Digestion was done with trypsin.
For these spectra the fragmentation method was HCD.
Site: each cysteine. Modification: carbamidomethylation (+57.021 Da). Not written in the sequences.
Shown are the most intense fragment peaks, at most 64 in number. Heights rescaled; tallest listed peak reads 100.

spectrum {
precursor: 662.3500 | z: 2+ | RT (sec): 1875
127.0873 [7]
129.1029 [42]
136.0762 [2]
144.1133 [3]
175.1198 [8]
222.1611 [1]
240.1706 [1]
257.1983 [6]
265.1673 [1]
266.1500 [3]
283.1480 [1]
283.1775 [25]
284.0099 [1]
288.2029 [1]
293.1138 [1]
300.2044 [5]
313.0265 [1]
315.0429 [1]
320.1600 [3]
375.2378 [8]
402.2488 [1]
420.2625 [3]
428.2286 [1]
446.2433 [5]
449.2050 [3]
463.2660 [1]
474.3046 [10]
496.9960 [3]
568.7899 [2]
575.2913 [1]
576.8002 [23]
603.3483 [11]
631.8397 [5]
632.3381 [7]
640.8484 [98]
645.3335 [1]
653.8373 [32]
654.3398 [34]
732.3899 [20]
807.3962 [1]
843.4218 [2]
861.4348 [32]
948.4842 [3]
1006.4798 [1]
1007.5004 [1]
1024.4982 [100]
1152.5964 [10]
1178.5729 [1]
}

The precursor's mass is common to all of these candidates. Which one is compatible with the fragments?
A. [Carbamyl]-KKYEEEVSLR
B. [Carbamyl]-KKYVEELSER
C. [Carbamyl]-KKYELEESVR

Chosen: A ([Carbamyl]-KKYEEEVSLR). Ion matches (b and y): 13 for A, 8 for B and 9 for C.

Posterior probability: 0.99
Fragment matches:
- 1024.4982: y8
- 654.3398: p-NH3²⁺+i
- 861.4348: y7
- 653.8373: p-NH3²⁺
- 283.1775: b2-NH3
- 576.8002: y9²⁺
- 732.3899: y6
- 603.3483: y5
- 1152.5964: y9
- 474.3046: y4
- 375.2378: y3
- 175.1198: y1
- 300.2044: b2
- 446.2433: b3-NH3
- 144.1133: a1
- 843.4218: y7-H2O
- 136.0762: imm. Y
- 288.2029: y2
- 293.1138: internal YE
- 1006.4798: y8-H2O
- 575.2913: b9²⁺
- 463.2660: b3